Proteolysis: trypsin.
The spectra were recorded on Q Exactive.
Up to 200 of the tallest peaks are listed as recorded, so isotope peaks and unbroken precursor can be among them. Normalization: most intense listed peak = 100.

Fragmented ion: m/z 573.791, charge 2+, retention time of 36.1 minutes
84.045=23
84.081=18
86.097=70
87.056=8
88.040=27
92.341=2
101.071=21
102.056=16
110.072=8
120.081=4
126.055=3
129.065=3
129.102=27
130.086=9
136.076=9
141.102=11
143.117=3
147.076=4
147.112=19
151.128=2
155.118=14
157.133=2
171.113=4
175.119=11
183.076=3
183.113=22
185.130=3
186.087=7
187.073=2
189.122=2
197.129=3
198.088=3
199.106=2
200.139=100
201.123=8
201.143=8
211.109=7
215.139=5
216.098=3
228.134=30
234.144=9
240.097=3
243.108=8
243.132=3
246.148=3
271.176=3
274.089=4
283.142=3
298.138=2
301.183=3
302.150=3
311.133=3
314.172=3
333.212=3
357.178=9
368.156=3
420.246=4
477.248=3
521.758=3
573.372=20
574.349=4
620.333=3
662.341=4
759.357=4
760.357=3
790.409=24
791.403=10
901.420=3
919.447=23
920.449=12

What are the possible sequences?
NLEGANQSVSK
P(correct): 99%
Competing matches: none in contention

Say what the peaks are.
147.112 y1
234.144 y2
333.212 y3
420.246 y4
662.341 y6
790.409 y8
919.447 y9
228.134 b2
357.178 b3
129.102 y1-18
130.086 y1-17
211.109 b2-17
87.056 a1
200.139 a2
129.065 internal-GA
186.087 internal-AN
187.073 internal-EG
198.088 internal-QS-18
215.139 internal-LE-28
216.098 internal-QS
243.108 internal-NQ
243.132 internal-LE
84.045 Imm-E-18
84.081 Imm-K-17
86.097 Imm-L/I
101.071 Imm-Q
102.056 Imm-E
201.143 a2 13C
920.449 y9 13C

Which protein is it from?
ATP-dependent RNA helicase DDX42 (ddx42, F1QSB8), residues 618 to 628.

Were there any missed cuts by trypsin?
It has none.

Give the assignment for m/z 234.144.
m/z 234.144 = y2; the last 2 residues (SK), charge 1+.

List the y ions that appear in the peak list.
y1, y2, y3, y4, y6, y8 and y9.